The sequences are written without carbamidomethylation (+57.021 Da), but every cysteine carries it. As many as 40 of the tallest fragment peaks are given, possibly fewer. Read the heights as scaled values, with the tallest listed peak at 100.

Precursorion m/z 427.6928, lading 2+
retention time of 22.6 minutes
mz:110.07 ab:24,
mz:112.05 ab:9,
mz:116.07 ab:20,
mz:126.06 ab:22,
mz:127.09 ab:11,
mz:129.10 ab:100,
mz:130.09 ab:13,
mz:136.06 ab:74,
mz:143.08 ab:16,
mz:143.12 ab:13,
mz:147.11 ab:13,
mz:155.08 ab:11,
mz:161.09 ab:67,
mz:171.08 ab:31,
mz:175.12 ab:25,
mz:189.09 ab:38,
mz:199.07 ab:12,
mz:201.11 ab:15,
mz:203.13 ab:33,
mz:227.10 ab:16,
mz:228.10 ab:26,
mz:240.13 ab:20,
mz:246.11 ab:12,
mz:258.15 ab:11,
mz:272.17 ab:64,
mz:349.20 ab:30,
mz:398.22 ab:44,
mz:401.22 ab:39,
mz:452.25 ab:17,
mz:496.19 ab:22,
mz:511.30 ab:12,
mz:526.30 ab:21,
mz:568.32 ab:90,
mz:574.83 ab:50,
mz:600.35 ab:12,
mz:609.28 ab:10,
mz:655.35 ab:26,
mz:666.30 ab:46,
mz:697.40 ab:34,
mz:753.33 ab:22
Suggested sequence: TSGLGS[Phospho]PR, probability 99%
Theoretical neutral mass: 853.3695 Da | Precursor error: +1.8 ppm | Neutral mass: 853.371 Da | Order taken from the database: G5-S6
Marked peaks:
568.32  y6-H3PO4
161.09  a2
272.17  y2
666.30  y6
398.22  y4-H3PO4
189.09  b2
171.08  b2-H2O
228.10  b3-H2O
655.35  y7-H3PO4
175.12  y1
496.19  y4
753.33  y7
240.13  internal SGL-H2O
511.30  y5-H3PO4
246.11  b3
258.15  internal SGL
609.28  y5

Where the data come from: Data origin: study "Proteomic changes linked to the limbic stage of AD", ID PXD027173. Taxon: Homo sapiens. Sample conditions: material: brain tissue, hippocampal formation; clinical group: Alzheimer's disease (Braak stage III-IV); extract: Fe(III)-IMAC phosphopeptide enrichment. Proteins were subjected to digestion with trypsin. Acquired on Q Exactive HF with HCD.